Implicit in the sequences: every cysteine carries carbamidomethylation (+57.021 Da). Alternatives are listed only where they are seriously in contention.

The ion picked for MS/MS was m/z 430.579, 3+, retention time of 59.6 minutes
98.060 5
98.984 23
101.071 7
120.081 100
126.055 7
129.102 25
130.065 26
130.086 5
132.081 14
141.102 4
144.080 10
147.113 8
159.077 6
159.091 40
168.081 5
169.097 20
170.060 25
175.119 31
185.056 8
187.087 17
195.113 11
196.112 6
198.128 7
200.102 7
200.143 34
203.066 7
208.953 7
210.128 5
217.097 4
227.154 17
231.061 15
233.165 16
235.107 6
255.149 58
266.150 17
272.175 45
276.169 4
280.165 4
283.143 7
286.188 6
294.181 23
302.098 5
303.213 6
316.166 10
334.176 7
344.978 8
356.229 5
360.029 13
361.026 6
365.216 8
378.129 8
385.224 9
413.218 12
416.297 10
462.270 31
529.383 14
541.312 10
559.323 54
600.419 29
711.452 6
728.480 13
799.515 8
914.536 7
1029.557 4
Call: LFDDAQALLKR
Match confidence: confident, 99%
PTMs: none
Chemical formula: C58H96N16O17
Calculated mass: 1288.7139 Da
Share of listed intensity explained: 28%
Bonds covered: 8 of 10
Neutral mass: 1288.715 Da
Fragment assignments:
- imm Q, 101.071
- imm F, 120.081
- y1, 175.119
- a2, 233.165
- y2-NH3, 286.188
- DDA internal, 302.098
- y2, 303.213
- y6-NH3^2+, 356.229
- FDD internal, 378.129
- y3, 416.297
- y4, 529.383
- y5, 600.419
- y6-NH3, 711.452
- y6, 728.480
- y7, 799.515
- y8, 914.536

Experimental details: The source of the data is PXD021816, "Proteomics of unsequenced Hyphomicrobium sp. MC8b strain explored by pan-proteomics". Sample: Hyphomicrobium sp. MC8b. Recorded for this sample: strain: MC8b; material: cells; medium: mineral minimal medium; time: exponential phase; genome: PRJEB40967. Proteins were cut into peptides with trypsin. Analysis was carried out on Q Exactive HF.